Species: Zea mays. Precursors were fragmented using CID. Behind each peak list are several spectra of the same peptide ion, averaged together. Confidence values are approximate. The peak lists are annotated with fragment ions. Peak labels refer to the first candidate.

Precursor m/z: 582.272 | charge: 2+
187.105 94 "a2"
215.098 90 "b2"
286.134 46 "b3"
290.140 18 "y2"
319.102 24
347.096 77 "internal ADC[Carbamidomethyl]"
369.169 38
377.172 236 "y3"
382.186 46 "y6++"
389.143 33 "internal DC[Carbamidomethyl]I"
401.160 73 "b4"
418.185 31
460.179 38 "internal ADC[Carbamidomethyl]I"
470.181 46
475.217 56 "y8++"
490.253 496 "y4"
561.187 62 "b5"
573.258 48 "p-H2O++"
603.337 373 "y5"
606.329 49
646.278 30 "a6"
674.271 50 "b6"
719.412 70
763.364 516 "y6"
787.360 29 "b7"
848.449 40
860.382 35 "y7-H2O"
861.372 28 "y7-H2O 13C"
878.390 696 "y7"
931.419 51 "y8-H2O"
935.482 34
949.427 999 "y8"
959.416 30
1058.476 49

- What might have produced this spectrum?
  DVADC[Carbamidomethyl]ILSDR (firm)

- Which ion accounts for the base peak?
  That's y8 at m/z 949.427, in other words the last 8 residues (ADCILSDR), charge 1+.

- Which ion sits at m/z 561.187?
  For m/z 561.187, the assignment is b5: the first 5 residues (DVADC), charge 1+.